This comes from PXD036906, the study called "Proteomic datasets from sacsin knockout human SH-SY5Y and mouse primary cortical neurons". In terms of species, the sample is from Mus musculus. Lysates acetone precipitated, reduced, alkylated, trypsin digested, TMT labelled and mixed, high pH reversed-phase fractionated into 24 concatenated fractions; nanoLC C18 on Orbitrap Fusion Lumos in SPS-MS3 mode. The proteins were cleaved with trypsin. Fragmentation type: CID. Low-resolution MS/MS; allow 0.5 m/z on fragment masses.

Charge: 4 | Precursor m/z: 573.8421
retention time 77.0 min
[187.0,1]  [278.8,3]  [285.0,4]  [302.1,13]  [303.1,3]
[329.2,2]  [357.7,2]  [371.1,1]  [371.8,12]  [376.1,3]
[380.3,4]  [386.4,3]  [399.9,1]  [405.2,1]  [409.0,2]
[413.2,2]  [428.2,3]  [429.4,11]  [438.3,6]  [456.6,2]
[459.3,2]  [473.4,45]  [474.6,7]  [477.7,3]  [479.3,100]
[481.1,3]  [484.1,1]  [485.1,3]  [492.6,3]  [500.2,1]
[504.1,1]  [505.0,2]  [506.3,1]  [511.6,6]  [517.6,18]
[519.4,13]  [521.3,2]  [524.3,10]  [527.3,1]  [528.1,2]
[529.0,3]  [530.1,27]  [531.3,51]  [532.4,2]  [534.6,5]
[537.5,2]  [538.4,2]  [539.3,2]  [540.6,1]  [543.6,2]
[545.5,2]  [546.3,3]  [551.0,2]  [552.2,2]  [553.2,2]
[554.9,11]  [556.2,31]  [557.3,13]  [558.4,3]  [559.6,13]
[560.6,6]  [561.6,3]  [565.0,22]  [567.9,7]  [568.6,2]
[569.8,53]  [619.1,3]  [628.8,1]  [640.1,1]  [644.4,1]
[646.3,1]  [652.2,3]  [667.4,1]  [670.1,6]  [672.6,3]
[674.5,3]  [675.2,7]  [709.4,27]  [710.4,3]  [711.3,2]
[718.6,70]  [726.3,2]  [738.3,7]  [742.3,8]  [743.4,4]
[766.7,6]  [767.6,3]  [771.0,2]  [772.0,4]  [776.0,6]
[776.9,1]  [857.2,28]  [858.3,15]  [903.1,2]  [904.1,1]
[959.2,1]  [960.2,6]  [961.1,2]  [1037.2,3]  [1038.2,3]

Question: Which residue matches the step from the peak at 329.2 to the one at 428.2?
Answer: Gap of 99.0 observed, consistent with residue mass 99.1 for valine (V).

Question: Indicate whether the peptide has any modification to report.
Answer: Yes, modified as follows: a TMT 6/10/11-plex tag on the N-terminus and a TMT 6/10/11-plex tag on K15.

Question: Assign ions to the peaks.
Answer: y_8^2 (569.8), y_11^2 (718.6), y_11^3 (479.3), y_12^3 (517.6), b_1 (329.2), b_2 (428.2), b_3 (485.1), b_4 (556.2), b_6 (857.2), b_6^2 (429.4), y_11-18^2 (709.4), b_8-18^2 (519.4), y_4^2 or b_5^2 (371.8), b_4 M+1 (557.3), b_6 M+1 (858.3)

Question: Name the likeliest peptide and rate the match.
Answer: [TMT6plex]-VVGAWDPTVPVAEIK[TMT6plex]PR
Estimated probability: 99%
Competing matches: none close

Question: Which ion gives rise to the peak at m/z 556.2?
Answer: At m/z 556.2: b_4, corresponding to the first 4 residues (VVGA), charge 1+.